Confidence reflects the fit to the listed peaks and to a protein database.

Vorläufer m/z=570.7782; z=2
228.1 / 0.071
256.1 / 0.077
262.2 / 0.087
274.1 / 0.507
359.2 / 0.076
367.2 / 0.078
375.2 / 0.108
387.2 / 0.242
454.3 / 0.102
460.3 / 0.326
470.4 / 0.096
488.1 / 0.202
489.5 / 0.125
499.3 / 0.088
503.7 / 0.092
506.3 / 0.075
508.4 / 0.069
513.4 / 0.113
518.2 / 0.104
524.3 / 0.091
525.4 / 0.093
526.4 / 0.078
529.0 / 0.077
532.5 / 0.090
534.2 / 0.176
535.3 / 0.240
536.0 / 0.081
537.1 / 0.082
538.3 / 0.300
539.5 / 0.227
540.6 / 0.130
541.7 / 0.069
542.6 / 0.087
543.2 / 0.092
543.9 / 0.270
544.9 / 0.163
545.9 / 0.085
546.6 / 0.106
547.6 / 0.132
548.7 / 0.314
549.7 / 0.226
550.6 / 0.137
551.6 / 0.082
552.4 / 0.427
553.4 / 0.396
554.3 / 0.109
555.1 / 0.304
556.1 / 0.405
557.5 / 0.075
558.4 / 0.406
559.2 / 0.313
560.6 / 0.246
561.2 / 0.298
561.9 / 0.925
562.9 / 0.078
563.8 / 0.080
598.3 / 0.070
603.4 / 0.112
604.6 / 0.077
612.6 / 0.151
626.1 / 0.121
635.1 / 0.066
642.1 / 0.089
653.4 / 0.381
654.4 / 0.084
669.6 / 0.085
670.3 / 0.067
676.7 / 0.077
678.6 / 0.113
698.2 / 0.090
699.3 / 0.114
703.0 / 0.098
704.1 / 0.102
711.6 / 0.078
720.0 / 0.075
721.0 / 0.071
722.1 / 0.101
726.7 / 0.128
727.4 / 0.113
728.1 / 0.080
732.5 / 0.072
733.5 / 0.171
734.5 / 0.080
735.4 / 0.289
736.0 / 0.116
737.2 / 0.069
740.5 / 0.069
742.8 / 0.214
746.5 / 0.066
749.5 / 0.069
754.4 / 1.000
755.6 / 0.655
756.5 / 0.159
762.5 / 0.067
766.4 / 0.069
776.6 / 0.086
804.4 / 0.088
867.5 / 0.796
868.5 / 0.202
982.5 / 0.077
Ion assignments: y2 (262.2); y3 (375.2); y4 (538.3); y5 (653.4); y6 (754.4); y7 (867.5); y8 (982.5); b2 (274.1); b3 (387.2); b6 (766.4); b2-H2O (256.1); a3 (359.2); precursor-H2O(2+) (561.9); y5+i (654.4); y7+i (868.5)
Proposed sequence: (cam)-TDLTDYLSR (75%) / TD(cam)LTDYLSR (10%)
Taxon: Rattus norvegicus
Precursor neutral mass: 1139.542 Da

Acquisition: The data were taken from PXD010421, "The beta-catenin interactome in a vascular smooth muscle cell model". The sample under study is from Rattus norvegicus. Recorded for this sample: strain: A10 (ATCC CRL-1476); material: aortic vascular smooth muscle cells; medium: high glucose DMEM with 10% fetal bovine serum; treatment: rabbit serum control pull-down; extract: immunoprecipitate eluate. Enzymatic digestion was performed using trypsin. MS instrument: LTQ Orbitrap Elite | fragmentation: CID. Fragments were measured at unit resolution, so match them within 0.5 m/z.